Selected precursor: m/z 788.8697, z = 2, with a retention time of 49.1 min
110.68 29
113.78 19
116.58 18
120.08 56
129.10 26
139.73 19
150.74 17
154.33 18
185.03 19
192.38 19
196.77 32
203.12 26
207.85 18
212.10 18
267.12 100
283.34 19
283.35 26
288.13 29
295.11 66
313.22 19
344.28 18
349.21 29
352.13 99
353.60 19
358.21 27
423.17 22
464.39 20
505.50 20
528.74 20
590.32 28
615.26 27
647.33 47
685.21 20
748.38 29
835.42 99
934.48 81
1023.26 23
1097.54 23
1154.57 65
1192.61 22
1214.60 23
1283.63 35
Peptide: M(ox)FGAGYVSTGGPSTTK, near certain, 99%
PTMs: oxidation on M1; Elemental formula: C68H105N17O24S; Monoisotopic mass: 1575.7239 Da; Precursor error: +0.6 ppm; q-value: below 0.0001; Precursor neutral mass: 1575.725 Da; Order not fixed by the main ion series: M1-F2, G11-S13, T14-K16
Marked peaks: 120.08 = imm(F), 129.10 = y1-H2O+, 212.10 = GGP internal, 267.12 = a2+, 288.13 = b3-CH4SO+, 295.11 = b2+, 349.21 = y3+, 352.13 = b3+, 423.17 = b4+, 590.32 = y6+, 647.33 = y7+, 748.38 = y8+, 835.42 = y9+, 934.48 = y10+, 1097.54 = y11+, 1154.57 = y12+

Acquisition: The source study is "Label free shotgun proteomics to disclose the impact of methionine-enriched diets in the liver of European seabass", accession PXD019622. The sample is from Dicentrarchus labrax. Sample details: material: liver; time: 85 days of feeding. The digestion used trypsin. MS/MS acquired on Q Exactive.